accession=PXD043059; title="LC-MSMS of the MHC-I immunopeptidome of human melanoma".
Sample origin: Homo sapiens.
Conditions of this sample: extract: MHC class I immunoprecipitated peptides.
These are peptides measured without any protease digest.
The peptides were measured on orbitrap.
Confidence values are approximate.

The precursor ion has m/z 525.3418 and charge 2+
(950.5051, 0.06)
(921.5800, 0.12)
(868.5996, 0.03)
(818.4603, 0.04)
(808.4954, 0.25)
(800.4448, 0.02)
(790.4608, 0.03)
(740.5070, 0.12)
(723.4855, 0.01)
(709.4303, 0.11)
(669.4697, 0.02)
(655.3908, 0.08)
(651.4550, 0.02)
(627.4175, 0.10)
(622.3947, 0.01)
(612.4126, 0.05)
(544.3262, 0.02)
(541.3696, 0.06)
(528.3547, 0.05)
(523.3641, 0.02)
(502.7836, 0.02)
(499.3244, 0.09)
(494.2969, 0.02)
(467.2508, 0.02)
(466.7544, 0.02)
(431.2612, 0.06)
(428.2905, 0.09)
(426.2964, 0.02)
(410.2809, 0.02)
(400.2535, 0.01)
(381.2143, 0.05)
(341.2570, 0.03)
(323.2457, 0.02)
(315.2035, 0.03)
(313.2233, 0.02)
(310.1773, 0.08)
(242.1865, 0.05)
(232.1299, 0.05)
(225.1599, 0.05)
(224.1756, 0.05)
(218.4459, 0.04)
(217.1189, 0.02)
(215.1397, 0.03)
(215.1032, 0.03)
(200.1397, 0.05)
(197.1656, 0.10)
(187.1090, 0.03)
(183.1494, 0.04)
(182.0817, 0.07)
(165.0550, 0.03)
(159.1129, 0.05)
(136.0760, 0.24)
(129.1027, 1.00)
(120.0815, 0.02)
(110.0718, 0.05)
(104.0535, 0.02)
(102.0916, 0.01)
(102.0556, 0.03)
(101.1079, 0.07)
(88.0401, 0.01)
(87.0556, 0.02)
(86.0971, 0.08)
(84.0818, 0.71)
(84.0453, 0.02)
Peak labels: 84.0818 = Imm-K-NH3; 86.0971 = Imm-L/I; 101.1079 = a1; 136.0760 = Imm-Y; 182.0817 = y1; 224.1756 = b2-H2O; 225.1599 = b2-NH3; 242.1865 = b2; 310.1773 = y2; 313.2233 = internal KIA; 315.2035 = internal VSK; 323.2457 = b3-H2O; 341.2570 = b3; 381.2143 = y3; 400.2535 = internal SKIA; 410.2809 = b4-H2O; 426.2964 = b8-NH3^2; 428.2905 = b4; 494.2969 = y4; 622.3947 = y5; 651.4550 = b6-H2O; 669.4697 = b6; 709.4303 = y6; 723.4855 = b7-NH3; 740.5070 = b7; 808.4954 = y7; 868.5996 = b8; 921.5800 = y8
Potential peptides:
1. KLVSKIAKY (very high)
Elemental formula: C50H88N12O12
Precursor mass error: +4.4 ppm
Matched intensity: 50%
Cleavages seen: 8 of 8
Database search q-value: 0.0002
Protein match: Proteasome activator complex subunit 3 (PSME3, P61289)
Neutral mass: 1048.669 Da
Order not fixed by the main ion series: none